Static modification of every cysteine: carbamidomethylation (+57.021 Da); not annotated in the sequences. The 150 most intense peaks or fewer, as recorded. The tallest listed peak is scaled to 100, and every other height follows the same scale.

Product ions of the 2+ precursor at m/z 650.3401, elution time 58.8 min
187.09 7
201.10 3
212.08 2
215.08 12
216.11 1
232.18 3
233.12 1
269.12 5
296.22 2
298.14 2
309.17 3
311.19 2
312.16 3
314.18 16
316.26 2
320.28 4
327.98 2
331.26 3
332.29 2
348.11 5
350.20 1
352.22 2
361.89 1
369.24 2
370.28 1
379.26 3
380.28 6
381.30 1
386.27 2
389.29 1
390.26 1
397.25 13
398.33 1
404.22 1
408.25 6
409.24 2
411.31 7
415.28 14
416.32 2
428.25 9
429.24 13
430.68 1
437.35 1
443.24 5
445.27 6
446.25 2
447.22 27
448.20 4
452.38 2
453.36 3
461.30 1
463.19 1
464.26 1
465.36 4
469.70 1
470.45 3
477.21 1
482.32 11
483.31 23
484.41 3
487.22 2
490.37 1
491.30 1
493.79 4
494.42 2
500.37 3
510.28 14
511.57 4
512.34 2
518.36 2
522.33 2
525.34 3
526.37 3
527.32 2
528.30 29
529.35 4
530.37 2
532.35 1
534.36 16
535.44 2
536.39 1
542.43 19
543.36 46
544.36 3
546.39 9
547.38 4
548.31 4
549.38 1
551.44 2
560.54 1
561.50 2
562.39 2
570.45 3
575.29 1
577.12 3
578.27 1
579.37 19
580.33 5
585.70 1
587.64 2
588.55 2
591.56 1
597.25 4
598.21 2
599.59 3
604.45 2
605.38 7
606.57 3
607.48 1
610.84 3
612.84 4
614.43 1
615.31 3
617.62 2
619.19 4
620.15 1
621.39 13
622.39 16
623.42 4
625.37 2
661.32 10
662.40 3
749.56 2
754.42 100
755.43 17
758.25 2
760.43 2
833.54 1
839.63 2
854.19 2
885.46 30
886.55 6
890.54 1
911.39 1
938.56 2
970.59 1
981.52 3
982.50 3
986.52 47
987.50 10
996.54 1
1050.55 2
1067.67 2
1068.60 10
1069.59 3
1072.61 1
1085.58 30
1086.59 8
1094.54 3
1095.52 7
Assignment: TIVTMDPPNVGR
ID confidence: very high, 99%
Other candidates: none close
Modifications: none | Monoisotopic mass: 1298.6653 Da | Matched intensity: 59% | Order taken from the database: T1-I2, G11-R12
Marked peaks:
| m/z | ion |
|---|---|
| 754.42 | y7 |
| 986.52 | y9 |
| 543.36 | y10++ |
| 885.46 | y8 |
| 1085.58 | y10 |
| 528.30 | b5-H2O |
| 542.43 | y5 |
| 755.43 | y7 isotope |
| 622.39 | y6-NH3 |
| 314.18 | b3 or y3-NH3 |
| 534.36 | y10-H2O++ |
| 415.28 | b4 |
| 621.39 | y6-H2O |
| 397.25 | b4-H2O |
| 215.08 | b2 |
| 987.50 | y9 isotope |
| 1068.60 | b10 |
| 661.32 | b6 |
| 428.25 | y4-NH3 |
| 546.39 | b5 |
| 1086.59 | y10 isotope |
| 187.09 | a2 |
| 886.55 | y8 isotope |
| 445.27 | y4 |
| 529.35 | b5-H2O isotope |
| 547.38 | b5 isotope |
| 623.42 | y6-NH3 isotope |
| 232.18 | y2 |
| 662.40 | b6 isotope |
| 1069.59 | b10 isotope |
| 525.34 | y5-NH3 |
| 331.26 | y3 |
| 446.25 | y4 isotope |
| 518.36 | a5 |
| 416.32 | b4 isotope |
| 398.33 | b4-H2O isotope |

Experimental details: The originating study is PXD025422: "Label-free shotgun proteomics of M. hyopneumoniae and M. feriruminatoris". The study covers Mesomycoplasma hyopneumoniae 232 and Mycoplasma feriruminatoris. The sample: strain: 232; material: cells; medium: Hayflick medium without glucose with 0.5% sodium pyruvate; time: 48 h growth. Enzyme used for proteolysis: trypsin. Instrument used: LTQ Orbitrap Velos. Fragmentation used: CID. The fragment scans are low resolution (about ±0.5 m/z).